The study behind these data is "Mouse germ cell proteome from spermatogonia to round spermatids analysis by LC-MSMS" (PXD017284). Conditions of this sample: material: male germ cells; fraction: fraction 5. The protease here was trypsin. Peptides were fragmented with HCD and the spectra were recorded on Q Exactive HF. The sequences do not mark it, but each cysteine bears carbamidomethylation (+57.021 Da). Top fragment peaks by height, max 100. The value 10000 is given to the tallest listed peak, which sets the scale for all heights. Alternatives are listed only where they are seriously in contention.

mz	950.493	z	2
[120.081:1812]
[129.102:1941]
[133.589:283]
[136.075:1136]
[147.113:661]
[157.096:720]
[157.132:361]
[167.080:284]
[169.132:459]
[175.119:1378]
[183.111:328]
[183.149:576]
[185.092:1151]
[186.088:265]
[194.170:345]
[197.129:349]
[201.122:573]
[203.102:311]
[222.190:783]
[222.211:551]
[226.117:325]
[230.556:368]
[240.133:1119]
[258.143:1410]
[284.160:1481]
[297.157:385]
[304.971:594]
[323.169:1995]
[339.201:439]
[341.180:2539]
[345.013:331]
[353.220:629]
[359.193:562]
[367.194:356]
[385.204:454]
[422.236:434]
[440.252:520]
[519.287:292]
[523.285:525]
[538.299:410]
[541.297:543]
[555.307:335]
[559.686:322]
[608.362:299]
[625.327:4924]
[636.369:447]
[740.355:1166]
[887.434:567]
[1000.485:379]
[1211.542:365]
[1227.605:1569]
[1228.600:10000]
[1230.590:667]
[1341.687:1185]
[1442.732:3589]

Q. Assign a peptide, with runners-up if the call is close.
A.
1. GVTTVTLPMIFN(deam)SSYLR (99%)

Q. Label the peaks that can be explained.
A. 120.081 Imm-F | 129.102 a2 | 136.075 Imm-Y | 157.096 b2 | 175.119 y1 | 183.111 internal-VT-H2O | 185.092 internal-TT-H2O | 201.122 internal-VT | 203.102 internal-TT | 240.133 b3-H2O | 258.143 b3 | 341.180 b4-H2O | 359.193 b4 | 440.252 b5-H2O | 538.299 y4 | 541.297 b6-H2O | 625.327 y5 | 740.355 y6 | 887.434 y7 | 1228.600 y10 | 1341.687 y11 | 1442.732 y12

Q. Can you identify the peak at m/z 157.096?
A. m/z 157.096 is labelled b2, which refers to the first 2 residues (GV), charge 1+.